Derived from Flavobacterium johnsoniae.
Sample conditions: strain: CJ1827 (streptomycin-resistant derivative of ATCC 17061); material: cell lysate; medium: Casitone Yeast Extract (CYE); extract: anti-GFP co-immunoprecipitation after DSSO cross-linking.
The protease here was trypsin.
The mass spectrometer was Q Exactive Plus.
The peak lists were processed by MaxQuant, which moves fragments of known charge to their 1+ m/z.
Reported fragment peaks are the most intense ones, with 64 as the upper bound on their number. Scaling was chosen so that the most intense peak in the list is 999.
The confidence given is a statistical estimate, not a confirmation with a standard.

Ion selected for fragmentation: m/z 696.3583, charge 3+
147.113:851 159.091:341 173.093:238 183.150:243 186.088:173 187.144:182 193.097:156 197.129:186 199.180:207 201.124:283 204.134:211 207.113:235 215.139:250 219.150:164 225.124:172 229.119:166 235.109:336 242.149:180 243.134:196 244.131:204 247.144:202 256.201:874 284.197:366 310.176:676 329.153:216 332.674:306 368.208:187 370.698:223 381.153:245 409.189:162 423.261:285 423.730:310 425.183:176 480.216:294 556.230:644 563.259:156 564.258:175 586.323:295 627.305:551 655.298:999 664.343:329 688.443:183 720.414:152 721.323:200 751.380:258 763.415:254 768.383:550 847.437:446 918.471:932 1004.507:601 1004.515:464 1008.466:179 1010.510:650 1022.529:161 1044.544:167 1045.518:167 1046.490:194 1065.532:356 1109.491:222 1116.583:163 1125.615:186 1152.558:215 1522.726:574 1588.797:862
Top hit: (cam)-IIAGHDVTASFANFYLYK, probability 65%
Neutral mass: 2086.053 Da
Interpreted peaks: {"147.11": "y1", "242.15": "internal-IAG", "256.20": "a2", "284.20": "b2", "310.18": "y2", "332.67": "b6++", "381.15": "internal-AGHD", "423.26": "y3", "423.73": "b8-H2O++", "425.18": "internal-NFY", "586.32": "y4", "664.34": "b6", "751.38": "b14++", "763.42": "b7", "847.44": "y6", "918.47": "y7", "1004.52": "b10-H2O", "1022.53": "b10", "1065.53": "y8", "1152.56": "y9"}